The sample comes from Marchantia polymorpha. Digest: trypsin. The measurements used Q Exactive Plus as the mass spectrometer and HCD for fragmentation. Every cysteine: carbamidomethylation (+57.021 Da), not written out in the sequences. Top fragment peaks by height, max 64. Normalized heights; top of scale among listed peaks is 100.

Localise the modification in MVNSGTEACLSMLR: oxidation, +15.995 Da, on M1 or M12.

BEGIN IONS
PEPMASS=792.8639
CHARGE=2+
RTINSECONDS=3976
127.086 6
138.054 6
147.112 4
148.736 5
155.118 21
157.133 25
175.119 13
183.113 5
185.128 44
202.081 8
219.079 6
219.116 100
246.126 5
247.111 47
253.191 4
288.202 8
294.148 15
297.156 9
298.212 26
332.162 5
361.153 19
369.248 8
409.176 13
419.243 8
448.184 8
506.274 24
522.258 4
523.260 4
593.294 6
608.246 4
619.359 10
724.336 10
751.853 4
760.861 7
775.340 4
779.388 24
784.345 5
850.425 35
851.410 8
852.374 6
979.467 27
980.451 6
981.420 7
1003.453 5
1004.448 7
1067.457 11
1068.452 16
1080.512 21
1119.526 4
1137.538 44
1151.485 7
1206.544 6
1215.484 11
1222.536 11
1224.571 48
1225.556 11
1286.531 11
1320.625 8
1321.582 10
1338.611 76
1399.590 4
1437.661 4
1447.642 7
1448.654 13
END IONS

ion(s): b2 at 247.111, y11 at 1224.571 and y12 at 1338.611 | fits: M1 | does not fit: M12. The peptide is M(+15.99)VNSGTEACLSMLR; the site is M1.

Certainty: high
Peak labels: {"175.12": "y1", "183.11": "b2-CH4SO", "202.08": "internal NS", "219.08": "internal SM", "219.12": "a2", "247.11": "b2", "288.20": "y2", "297.16": "b3-CH4SO", "332.16": "internal LSM", "361.15": "b3", "419.24": "y3", "448.18": "b4", "506.27": "y4", "619.36": "y5", "760.86": "precursor-CH4SO 2+", "779.39": "y6", "784.35": "precursor-NH3 2+", "850.43": "y7", "979.47": "y8", "1080.51": "y9", "1119.53": "y10-H2O", "1137.54": "y10", "1224.57": "y11", "1321.58": "y12-NH3", "1338.61": "y12"}